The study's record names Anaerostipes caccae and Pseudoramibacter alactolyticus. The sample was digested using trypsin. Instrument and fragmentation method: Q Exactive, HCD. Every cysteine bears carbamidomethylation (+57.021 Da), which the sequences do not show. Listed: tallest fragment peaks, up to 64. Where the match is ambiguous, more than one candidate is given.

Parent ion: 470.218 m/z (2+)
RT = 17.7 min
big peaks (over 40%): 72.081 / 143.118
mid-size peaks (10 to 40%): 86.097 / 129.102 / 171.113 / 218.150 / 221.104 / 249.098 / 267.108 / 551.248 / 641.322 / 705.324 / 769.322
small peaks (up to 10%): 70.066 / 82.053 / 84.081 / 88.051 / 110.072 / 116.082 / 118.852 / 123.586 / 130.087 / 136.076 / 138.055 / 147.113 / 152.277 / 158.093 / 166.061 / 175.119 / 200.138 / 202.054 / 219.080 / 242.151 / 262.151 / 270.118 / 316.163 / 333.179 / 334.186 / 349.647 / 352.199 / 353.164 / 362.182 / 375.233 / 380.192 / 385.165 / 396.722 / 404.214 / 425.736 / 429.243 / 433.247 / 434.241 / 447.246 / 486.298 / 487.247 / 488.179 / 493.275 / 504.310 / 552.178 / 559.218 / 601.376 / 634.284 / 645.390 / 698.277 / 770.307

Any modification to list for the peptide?
Yes. Modification entry: oxidation on M4 and oxidation on M5.

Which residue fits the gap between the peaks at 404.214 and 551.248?
Observed difference: 147.034. Matching residue: methionine (M) with oxidation. Residue mass: 147.035.

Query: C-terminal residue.
K, lysine.

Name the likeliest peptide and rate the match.
AVAM(ox)M(ox)ADAK
Confidence: very high, 99%

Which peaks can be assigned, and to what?
a2: 143.118
imm(V): 72.081
b2: 171.113
y7-CH4SO: 705.324
y2: 218.150
y7: 769.322
y5: 551.248
y1-H2O: 129.102
y1: 147.113
imm(K-NH3): 84.081
y6-CH4SO: 634.284
y7++: 385.165
AM(ox) internal: 219.080
y4: 404.214
y6++: 349.647
y7-CH4SO++: 353.164
y1-NH3: 130.087
y2-H2O: 200.138
y3: 333.179
b3: 242.151

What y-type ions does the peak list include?
y1, y2, y3, y4, y5, y6 and y7.

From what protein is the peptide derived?
Electron transfer flavoprotein small subunit (etfB, B0MCQ5, Anaerostipes caccae), residues 257 to 265.

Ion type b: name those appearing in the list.
b2 and b3.